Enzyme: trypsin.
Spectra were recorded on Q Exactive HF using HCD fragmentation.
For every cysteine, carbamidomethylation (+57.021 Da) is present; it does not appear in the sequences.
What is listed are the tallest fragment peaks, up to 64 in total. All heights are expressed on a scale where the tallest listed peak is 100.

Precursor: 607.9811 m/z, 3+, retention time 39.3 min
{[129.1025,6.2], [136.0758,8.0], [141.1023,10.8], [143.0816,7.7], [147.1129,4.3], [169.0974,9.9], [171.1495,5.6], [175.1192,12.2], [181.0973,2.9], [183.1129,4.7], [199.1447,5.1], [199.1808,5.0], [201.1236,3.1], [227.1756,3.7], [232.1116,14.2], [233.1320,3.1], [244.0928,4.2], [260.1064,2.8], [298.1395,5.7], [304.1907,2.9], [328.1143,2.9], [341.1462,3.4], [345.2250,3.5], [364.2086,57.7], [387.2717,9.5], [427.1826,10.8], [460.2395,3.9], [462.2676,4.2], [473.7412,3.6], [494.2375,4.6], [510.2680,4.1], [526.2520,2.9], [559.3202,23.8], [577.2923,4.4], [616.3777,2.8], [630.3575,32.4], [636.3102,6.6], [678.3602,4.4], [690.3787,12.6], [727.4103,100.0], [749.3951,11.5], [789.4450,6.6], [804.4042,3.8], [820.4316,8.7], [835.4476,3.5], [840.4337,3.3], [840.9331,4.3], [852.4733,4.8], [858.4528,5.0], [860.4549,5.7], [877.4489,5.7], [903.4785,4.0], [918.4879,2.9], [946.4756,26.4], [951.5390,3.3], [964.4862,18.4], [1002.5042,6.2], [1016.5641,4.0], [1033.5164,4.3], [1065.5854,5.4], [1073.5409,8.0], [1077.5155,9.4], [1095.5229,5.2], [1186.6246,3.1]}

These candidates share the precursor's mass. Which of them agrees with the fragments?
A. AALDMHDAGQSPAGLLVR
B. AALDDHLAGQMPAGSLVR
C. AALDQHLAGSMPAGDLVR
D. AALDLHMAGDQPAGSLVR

Option C, AALDQHLAGSMPAGDLVR. Matched ions (b and y): 4 for A, 4 for B, 18 for C and 4 for D.

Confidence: firm
Matched peaks: 175.1192 (y1) | 387.2717 (y3) | 559.3202 (y5) | 630.3575 (y6) | 727.4103 (y7) | 364.2086 (y7²⁺) | 858.4528 (y8) | 1002.5042 (y10) | 1073.5409 (y11) | 1186.6246 (y12) | 840.4337 (y16²⁺) | 143.0816 (b2) | 636.3102 (b6) | 749.3951 (b7) | 820.4316 (b8) | 877.4489 (b9) | 964.4862 (b10) | 1095.5229 (b11) | 946.4756 (b10-H2O) | 473.7412 (b10-H2O²⁺) | 1077.5155 (b11-H2O) | 141.1023 (int. PA-CO) | 169.0974 (int. PA) | 244.0928 (int. DQ) | 341.1462 (int. PAGD) | 494.2375 (int. LDQH) | 840.9331 (y16²⁺ M+1)